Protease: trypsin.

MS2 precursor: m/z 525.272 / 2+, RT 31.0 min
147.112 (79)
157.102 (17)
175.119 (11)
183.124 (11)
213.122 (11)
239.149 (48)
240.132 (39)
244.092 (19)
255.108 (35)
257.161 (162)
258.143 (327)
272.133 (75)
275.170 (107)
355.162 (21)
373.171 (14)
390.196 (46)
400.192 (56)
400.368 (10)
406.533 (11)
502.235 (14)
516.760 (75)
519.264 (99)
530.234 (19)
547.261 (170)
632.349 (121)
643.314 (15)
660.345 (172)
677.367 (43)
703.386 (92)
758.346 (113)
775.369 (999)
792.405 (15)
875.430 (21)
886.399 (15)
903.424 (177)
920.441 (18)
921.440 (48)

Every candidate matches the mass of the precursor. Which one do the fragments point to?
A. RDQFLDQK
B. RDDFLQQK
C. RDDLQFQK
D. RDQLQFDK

The answer is RDQFLDQK, option A. Matching b and y ions: 9 for A, 5 for B, 5 for C and 4 for D.

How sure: 99%
Peak assignments: 147.11 (y1+) | 275.17 (y2+) | 390.20 (y3+) | 272.13 (b2+) | 400.19 (b3+) | 547.26 (b4+) | 660.35 (b5+) | 775.37 (b6+) | 903.42 (b7+) | 257.16 (y2-H2O+) | 258.14 (y2-NH3+) | 373.17 (y3-NH3+) | 255.11 (b2-NH3+) | 530.23 (b4-NH3+) | 643.31 (b5-NH3+) | 758.35 (b6-NH3+) | 886.40 (b7-NH3+) | 519.26 (a4+) | 632.35 (a5+) | 875.43 (a7+) | 516.76 (precursor-NH3++) | 244.09 (int. DQ)